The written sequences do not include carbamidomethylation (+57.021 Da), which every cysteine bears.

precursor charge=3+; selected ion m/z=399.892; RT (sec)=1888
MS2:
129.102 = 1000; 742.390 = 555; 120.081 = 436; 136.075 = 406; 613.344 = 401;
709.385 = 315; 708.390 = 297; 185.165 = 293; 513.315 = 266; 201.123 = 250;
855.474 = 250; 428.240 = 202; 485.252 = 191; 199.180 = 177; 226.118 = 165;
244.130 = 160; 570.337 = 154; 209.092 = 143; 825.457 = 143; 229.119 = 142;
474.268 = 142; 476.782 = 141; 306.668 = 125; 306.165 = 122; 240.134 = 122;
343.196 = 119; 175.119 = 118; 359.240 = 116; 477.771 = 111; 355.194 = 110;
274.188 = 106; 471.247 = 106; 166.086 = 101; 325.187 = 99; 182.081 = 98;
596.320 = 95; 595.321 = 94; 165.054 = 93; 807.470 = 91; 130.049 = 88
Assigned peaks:
  166.09 y1
  485.25 y3
  613.34 y4
  742.39 y5
  855.47 y6
  428.24 y6^2
  477.77 y7^2
  244.13 b2
  343.20 b3
  596.32 y4-NH3
  226.12 b2-H2O
  325.19 b3-H2O
  120.08 imm F
  136.08 imm Y
Possible peptides:
1) DKVIEKRYF (prob. 0.99)
Matched intensity: 40% | Backbone bonds with an ion: 6 of 8 | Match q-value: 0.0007 | Source protein: Rab-like protein 3 (RABL3, Q5HYI8) | Taxon: Homo sapiens | Order taken from the database: D1-K2, R7-Y8

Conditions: The sample comes from Homo sapiens. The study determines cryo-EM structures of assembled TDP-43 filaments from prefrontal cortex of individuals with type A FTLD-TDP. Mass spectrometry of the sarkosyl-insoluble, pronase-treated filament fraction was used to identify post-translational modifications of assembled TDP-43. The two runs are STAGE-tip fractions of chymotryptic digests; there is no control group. Proteolysis: chymotrypsin. Peptides were fragmented with HCD and the spectra were recorded on Orbitrap Eclipse.